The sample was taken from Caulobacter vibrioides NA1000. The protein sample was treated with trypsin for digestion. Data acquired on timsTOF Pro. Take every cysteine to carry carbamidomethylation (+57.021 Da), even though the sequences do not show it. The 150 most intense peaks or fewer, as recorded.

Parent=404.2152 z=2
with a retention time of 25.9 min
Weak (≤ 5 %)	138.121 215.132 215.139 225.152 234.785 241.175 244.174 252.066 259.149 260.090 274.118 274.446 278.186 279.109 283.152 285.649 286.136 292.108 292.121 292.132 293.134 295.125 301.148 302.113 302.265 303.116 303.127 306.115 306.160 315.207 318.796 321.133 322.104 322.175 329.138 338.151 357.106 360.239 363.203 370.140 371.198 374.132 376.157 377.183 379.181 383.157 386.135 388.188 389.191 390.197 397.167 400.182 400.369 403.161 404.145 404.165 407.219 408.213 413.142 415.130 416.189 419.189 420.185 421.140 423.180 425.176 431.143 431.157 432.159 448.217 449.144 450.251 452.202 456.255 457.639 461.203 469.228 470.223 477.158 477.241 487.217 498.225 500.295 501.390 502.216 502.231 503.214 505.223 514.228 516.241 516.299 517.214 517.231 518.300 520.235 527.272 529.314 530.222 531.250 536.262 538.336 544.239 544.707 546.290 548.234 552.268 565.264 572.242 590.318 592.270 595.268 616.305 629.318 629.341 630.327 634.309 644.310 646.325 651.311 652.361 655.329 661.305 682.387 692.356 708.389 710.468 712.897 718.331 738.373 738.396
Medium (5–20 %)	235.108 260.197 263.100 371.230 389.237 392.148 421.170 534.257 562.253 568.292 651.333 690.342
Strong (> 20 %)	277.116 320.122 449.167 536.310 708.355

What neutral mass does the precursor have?
806.416 Da [(m/z − 1.00728) × 2].

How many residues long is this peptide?
Residue count: 7.

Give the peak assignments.
260.197 y2 +IK, 389.237 y3 +E, 536.310 y4 +F, 651.333 y5 +D, 708.355 y6 +G, 419.189 b4, 548.234 b5 +E, 371.230 y3-H2O, 518.300 y4-H2O, 634.309 y5-NH3, 690.342 y6-H2O, 530.222 b5-H2O, 520.235 a5, 320.122 int GDF, 449.167 int GDFE

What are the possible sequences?
VGDFEIK
P(correct): 99%

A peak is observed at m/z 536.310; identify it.
The ion at m/z 536.310 is y4, corresponding to the last 4 residues (FEIK), charge 1+.